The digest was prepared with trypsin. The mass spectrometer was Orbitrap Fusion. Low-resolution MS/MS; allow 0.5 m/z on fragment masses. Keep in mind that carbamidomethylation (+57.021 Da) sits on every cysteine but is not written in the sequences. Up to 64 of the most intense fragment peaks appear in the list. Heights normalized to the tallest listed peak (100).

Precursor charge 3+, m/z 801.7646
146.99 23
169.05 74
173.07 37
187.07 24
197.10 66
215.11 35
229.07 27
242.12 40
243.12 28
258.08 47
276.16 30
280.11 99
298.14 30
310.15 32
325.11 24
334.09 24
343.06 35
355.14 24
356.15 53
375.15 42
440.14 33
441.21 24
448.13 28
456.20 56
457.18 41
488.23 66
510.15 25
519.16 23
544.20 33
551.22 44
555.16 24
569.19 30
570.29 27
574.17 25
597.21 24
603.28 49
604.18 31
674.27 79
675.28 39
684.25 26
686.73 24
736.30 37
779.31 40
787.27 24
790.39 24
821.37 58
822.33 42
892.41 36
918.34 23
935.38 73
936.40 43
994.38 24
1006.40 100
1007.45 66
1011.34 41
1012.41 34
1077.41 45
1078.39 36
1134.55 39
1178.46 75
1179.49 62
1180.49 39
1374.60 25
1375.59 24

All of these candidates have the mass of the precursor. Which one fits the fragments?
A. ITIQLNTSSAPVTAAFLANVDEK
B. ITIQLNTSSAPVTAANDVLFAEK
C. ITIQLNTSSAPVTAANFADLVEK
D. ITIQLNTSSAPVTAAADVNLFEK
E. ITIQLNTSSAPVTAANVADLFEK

C, that is, ITIQLNTSSAPVTAANFADLVEK. Count of matched b and y ions: 13 for A, 12 for B, 16 for C, 12 for D and 12 for E.

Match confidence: 0.99
Assigned peaks: [(146.99, "y1"), (187.07, "a2"), (215.11, "b2"), (276.16, "y2"), (310.15, "b3-H2O"), (375.15, "y3"), (456.20, "b4"), (488.23, "y4"), (551.22, "b5-H2O"), (569.19, "b5"), (603.28, "y5"), (674.27, "y6"), (675.28, "y6 iso1"), (821.37, "y7"), (918.34, "y8-NH3 or y18++"), (935.38, "y8"), (936.40, "y8 iso1"), (1006.40, "y9"), (1007.45, "y9 iso1"), (1077.41, "y10"), (1078.39, "y10 iso1"), (1178.46, "y11"), (1179.49, "y11 iso1"), (1374.60, "y13"), (1375.59, "y13 iso1")]